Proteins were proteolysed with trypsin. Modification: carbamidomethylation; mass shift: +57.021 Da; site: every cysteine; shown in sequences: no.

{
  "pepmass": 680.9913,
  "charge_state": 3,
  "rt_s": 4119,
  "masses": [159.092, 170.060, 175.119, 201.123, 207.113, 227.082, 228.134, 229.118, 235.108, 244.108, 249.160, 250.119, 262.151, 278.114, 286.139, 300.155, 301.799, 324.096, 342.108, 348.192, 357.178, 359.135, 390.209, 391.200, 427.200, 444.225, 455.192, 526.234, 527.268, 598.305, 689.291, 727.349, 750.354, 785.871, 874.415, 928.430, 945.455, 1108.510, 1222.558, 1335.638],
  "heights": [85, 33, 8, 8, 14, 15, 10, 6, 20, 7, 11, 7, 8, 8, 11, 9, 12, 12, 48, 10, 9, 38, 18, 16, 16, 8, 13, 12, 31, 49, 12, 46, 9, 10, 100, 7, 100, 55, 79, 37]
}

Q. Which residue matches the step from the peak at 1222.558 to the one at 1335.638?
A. The gap amounts to 113.080; the matching residue is leucine or isoleucine (L/I) at residue mass 113.084.

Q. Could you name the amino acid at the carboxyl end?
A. Arginine, symbol R.

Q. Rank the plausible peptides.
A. WGDIAYLNYAFEAHQSR
Assignment confidence: 0.99

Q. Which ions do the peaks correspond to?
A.
  159.092 immonium W
  175.119 y1
  201.123 int DI-CO
  207.113 int AY-CO
  228.134 int LN
  229.118 int DI
  235.108 int AY
  244.108 b2
  250.119 int NY-CO
  262.151 y2
  278.114 int NY
  286.139 int GDI
  300.155 int DIA
  348.192 int IAY
  357.178 int GDIA
  359.135 b3
  390.209 y3
  391.200 int YLN
  527.268 y4
  598.305 y5
  727.349 y6
  874.415 y7
  928.430 y8-NH3
  945.455 y8
  1108.510 y9
  1222.558 y10
  1335.638 y11

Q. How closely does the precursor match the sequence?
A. Calculation gives m/z 680.9903, hence an error of +1.5 ppm.

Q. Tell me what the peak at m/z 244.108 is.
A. m/z 244.108 represents b2, namely the first 2 residues (WG), charge 1+.

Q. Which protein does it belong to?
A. Nucleoporin NUP82 (SMACR_05282, A0A8S8ZLS3), residues 66 to 82.

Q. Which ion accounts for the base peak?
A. For m/z 874.415, the assignment is y7: the last 7 residues (FEAHQSR), charge 1+.